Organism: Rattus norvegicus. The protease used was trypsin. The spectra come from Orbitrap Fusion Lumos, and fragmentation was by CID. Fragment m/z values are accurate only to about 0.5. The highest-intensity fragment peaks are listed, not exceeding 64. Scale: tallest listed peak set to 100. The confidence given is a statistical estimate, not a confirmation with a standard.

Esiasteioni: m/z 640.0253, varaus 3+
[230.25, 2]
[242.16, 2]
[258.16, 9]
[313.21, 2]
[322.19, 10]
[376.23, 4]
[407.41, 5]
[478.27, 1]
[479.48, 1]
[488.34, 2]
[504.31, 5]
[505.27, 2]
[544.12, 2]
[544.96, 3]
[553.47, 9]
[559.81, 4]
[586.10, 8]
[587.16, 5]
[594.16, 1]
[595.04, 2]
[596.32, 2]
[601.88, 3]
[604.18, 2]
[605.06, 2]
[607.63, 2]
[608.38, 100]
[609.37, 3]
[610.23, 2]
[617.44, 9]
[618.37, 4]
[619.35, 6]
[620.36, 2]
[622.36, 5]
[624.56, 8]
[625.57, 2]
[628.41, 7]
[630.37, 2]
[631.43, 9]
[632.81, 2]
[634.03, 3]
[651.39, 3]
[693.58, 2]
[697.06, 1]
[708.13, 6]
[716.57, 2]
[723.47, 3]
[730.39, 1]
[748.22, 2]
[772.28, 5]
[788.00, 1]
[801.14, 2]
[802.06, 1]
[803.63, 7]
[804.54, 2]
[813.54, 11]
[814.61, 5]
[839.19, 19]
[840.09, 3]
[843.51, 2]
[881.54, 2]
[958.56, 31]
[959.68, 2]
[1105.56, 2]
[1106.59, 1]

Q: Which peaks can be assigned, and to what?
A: 376.23 [y1] | 504.31 [y2] | 617.44 [y3] | 716.57 [y4] | 813.54 [y5] | 407.41 [y5++] | 586.10 [y6++] | 723.47 [y8++] | 803.63 [y9++] | 839.19 [y10++] | 748.22 [b6] | 1105.56 [b7] | 553.47 [b7++] | 601.88 [b8++] | 651.39 [b9++] | 708.13 [b10++] | 505.27 [y2 13C] | 618.37 [y3 13C] | 814.61 [y5 13C] | 1106.59 [b7 13C]

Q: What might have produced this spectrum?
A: LQAC(cam)C(cam)DK(tmt)PVLQK(tmt)
Probability: 99%
Alternative assignments: none found

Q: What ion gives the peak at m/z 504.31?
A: m/z 504.31, ion y2, the last 2 residues (QK), charge 1+.

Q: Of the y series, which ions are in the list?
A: y1, y2, y3, y4, y5, y6, y8, y9 and y10.

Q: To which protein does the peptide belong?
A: Albumin (Alb, P02770), residues 299 to 310.

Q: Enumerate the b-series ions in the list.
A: b6, b7, b8, b9 and b10.